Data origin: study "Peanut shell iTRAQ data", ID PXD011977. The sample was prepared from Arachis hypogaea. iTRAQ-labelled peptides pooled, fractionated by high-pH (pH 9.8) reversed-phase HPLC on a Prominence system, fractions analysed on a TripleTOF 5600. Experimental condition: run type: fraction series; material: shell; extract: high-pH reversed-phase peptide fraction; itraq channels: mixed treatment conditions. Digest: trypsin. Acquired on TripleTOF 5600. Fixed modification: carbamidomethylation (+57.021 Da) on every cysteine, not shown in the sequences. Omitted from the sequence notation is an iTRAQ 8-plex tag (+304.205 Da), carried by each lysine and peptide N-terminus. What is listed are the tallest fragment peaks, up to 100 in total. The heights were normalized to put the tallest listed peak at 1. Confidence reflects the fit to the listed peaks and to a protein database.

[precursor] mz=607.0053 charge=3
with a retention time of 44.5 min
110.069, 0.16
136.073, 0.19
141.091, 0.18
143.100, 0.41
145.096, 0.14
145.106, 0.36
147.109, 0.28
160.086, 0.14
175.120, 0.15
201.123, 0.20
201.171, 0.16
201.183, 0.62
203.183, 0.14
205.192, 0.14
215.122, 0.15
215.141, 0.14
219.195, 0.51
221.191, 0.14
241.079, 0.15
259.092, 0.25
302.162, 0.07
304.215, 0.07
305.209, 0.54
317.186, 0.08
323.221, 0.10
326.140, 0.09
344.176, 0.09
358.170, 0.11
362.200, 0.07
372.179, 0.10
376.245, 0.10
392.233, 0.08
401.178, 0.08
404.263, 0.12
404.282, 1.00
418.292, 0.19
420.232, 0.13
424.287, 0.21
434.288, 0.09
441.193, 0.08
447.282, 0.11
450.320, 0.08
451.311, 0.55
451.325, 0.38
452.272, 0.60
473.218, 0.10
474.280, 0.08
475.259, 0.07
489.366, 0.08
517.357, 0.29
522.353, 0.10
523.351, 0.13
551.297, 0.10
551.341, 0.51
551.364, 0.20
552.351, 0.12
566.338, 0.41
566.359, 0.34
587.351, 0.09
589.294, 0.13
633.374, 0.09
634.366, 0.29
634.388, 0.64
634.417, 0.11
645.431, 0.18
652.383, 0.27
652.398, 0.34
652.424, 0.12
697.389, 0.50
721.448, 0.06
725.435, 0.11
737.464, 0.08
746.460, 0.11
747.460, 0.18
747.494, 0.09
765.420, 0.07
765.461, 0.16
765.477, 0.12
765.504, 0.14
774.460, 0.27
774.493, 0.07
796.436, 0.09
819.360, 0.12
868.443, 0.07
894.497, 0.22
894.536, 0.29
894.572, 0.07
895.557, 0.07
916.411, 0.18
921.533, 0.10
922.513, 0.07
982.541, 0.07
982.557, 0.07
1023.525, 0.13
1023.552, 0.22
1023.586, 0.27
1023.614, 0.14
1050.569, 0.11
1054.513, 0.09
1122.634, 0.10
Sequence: FVTIEEVMDK [99%]
Mass error: -6.5 ppm; Species: Arachis hypogaea; Observed mass: 1817.994 Da
Interpreted peaks:
424.29	a1
434.29	y1-NH3
451.33	y1
452.27	b1
523.35	a2
551.34	b2
566.34	y2
634.39	b3-H2O
652.40	b3
697.39	y3
747.46	b4-H2O
765.48	b4
894.54	b5
1023.55	b6
1122.63	b7